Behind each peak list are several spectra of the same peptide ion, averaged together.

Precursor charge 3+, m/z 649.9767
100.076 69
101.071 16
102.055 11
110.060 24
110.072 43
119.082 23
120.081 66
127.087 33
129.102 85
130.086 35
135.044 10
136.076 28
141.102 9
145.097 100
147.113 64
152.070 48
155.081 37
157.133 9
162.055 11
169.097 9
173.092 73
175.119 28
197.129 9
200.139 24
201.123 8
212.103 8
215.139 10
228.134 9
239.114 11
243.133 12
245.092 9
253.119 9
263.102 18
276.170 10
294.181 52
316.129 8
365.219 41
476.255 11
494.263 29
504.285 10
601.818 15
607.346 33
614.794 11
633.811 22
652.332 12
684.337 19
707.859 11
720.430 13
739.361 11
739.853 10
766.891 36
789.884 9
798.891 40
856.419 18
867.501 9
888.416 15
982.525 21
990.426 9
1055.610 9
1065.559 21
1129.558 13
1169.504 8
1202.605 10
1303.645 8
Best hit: ATY[+15.9949]TQTHM[+15.9949]DFIIEAFK
Match probability: 0.99
Calculated mass: 1946.9084 Da
From protein: Tryptophanase (tnaA, P0A853)
Location: 425-440
Protein's organism: Escherichia coli
Marked peaks:
imm. Q: 101.071
imm. E: 102.055
imm. H: 110.072
imm. F: 120.081
y1-H2O+: 129.102
y1-NH3+: 130.086
imm. Y: 136.076
a2+: 145.097
y1+: 147.113
b2-H2O+: 155.081
b2+: 173.092
IE-CO internal: 215.139
TH internal: 239.114
IE internal: 243.133
DF internal: 263.102
y2-H2O+: 276.170
y2+: 294.181
y3+: 365.219
y4-H2O+: 476.255
y4+: 494.263
y10-CH4SO++: 601.818
y5+: 607.346
y10++: 633.811
y11-CH4SO++: 652.332
y11++: 684.337
y6+: 720.430
y12-H2O++: 739.361
y12-NH3++: 739.853
y13-CH4SO++: 766.891
y13-H2O++: 789.884
y13++: 798.891
y14-CH4SO++: 856.419
y7+: 867.501
y14++: 888.416
y8+: 982.525
y9-CH4SO+: 1065.559
y9+: 1129.558
y10-CH4SO+: 1202.605

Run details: Species sampled: Escherichia coli. MS2 fragmentation method: HCD.